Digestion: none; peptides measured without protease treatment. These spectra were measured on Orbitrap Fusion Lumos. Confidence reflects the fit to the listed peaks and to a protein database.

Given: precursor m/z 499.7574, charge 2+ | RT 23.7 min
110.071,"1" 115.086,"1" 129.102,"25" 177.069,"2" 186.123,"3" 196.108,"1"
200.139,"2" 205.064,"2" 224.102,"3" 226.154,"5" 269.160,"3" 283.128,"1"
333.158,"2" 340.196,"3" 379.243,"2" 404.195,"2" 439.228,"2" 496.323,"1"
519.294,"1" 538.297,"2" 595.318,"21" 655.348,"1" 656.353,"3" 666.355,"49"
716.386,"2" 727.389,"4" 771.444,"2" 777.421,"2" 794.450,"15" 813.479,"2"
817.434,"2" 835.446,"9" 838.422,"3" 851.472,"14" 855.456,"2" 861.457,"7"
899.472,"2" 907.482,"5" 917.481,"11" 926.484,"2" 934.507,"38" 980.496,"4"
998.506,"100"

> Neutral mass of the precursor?
Neutral mass: 997.500 Da; formula: (m/z − 1.00728) × 2.

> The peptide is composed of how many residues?
It contains 9 residues.

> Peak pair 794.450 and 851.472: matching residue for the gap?
A difference of 57.022 is observed; it matches glycine (G), residue mass 57.021.

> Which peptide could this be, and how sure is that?
M(ox)GKAGVRTY (99%)

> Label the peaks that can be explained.
998.506: precursor
666.355: y6
595.318: y5
794.450: y7
851.472: y8
340.196: b4-CH4SO
269.160: b3-CH4SO
205.064: b2
716.386: b7
538.297: y4
439.228: y3
404.195: b4
333.158: b3
777.421: y7-NH3
817.434: b8
177.069: a2
283.128: y2

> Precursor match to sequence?
A theoretical m/z of 499.7580 puts the error at -1.3 ppm.